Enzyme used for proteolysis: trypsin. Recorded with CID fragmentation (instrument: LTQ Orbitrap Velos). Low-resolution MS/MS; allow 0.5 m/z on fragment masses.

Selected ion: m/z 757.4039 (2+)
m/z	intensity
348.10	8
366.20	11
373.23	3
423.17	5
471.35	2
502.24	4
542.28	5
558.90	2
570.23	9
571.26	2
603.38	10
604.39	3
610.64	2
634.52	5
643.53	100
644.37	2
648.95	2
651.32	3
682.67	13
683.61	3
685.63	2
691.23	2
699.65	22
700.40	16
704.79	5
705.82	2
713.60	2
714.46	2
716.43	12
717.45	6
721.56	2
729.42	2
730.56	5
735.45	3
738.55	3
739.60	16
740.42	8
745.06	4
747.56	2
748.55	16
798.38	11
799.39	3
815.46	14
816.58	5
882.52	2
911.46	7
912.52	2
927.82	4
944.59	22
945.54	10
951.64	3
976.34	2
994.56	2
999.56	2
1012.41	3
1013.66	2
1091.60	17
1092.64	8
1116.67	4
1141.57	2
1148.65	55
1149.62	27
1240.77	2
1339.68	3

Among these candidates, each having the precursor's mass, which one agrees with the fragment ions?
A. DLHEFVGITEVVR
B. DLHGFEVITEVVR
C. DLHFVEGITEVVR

The answer is B, DLHGFEVITEVVR. In terms of matched b and y ions, the counts are 15 for A, 19 for B and 15 for C.

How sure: high, 99%
Assignments:
348.10 b3-H2O
366.20 b3
373.23 y3
423.17 b4
502.24 y4
542.28 a5
570.23 b5
571.26 b5 M+1
603.38 y5
604.39 y5 M+1
643.53 y11^2+
716.43 y6
717.45 y6 M+1
748.55 parent-H2O^2+
798.38 b7
799.39 b7 M+1
815.46 y7
816.58 y7 M+1
911.46 b8
912.52 b8 M+1
944.59 y8
945.54 y8 M+1
994.56 b9-H2O
1012.41 b9
1091.60 y9
1092.64 y9 M+1
1141.57 b10
1148.65 y10
1149.62 y10 M+1
1339.68 b12